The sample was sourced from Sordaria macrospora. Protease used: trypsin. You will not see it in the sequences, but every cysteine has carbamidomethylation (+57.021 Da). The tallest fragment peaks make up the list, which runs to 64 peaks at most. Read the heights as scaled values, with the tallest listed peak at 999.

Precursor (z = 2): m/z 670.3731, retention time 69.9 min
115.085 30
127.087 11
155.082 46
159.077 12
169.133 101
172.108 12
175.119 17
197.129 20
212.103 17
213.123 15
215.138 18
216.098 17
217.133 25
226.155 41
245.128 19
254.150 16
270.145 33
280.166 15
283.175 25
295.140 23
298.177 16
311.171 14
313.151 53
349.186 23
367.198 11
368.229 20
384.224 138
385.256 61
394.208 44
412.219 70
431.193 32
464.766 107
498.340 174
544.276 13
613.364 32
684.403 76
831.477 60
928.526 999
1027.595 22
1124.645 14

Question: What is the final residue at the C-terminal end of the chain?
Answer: Arginine, R.

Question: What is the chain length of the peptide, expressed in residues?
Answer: 13 residues in total.

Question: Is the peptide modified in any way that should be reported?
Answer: No reportable modification.

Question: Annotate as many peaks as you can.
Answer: y1 = 175.119, y3 = 385.256, y4 = 498.340, y5 = 613.364, y6 = 684.403, y7 = 831.477, y8 = 928.526, y8^2+ = 464.766, y9 = 1027.595, y10 = 1124.645, b2 = 159.077, b3 = 216.098, b4 = 313.151, b5 = 412.219, y3-NH3 = 368.229, b4-H2O = 295.140, b5-H2O = 394.208, a5 = 384.224, internal-GP-CO = 127.087, internal-GP = 155.082, internal-PV-CO = 169.133, internal-PV = 197.129, internal-GGP = 212.103, internal-PF-CO = 217.133, internal-PF = 245.128, internal-GPV = 254.150, internal-GGPV = 311.171, internal-PFAD = 431.193, internal-PFADI = 544.276

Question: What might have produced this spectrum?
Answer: {"TGGPVPFADIPLR": "99%"}